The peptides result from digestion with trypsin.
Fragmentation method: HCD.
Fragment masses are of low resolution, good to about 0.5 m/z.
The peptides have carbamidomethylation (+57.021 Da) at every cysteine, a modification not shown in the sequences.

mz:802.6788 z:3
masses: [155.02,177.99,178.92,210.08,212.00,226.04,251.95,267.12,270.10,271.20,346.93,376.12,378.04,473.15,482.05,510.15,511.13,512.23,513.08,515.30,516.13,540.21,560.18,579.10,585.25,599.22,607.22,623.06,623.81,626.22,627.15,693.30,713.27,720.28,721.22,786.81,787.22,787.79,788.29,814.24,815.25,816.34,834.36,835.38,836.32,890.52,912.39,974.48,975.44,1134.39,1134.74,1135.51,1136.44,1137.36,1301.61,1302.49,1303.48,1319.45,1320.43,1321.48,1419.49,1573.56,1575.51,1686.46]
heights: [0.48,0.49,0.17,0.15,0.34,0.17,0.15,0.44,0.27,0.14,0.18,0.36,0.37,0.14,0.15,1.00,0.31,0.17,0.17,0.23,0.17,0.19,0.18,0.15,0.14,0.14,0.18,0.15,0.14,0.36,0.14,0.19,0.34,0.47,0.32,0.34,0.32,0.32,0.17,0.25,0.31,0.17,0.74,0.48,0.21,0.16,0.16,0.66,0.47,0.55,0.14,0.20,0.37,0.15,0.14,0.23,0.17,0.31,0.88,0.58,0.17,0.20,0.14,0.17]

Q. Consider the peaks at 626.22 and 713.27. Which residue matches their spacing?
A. The observed gap, 87.05, agrees with the residue mass of serine (S), 87.03.

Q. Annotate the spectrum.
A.
| m/z | ion |
|---|---|
| 376.12 | y3+ |
| 270.10 | y4++ |
| 626.22 | y5+ |
| 713.27 | y6+ |
| 814.24 | y7+ |
| 974.48 | y8+ |
| 1134.39 | y9+ |
| 1319.45 | y11+ |
| 786.81 | y14++ |
| 1134.74 | y20++ |
| 267.12 | b2+ |
| 510.15 | b4+ |
| 607.22 | b5+ |
| 720.28 | b6+ |
| 834.36 | b7+ |
| 1302.49 | y11-NH3+ |
| 511.13 | b4+ isotope |
| 627.15 | y5+ isotope |
| 835.38 | b7+ isotope |
| 975.44 | y8+ isotope |
| 1303.48 | y11-NH3+ isotope |

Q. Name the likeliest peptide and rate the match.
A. {"HEENPINPGVGQCCTSSYSNR": "99%"}

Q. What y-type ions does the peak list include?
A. y3, y4, y5, y6, y7, y8, y9, y11, y14 and y20.

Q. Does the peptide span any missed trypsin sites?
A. None.

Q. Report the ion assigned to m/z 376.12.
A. The peak at m/z 376.12 is assigned to y3+, which represents the last 3 residues (SNR), charge 1+.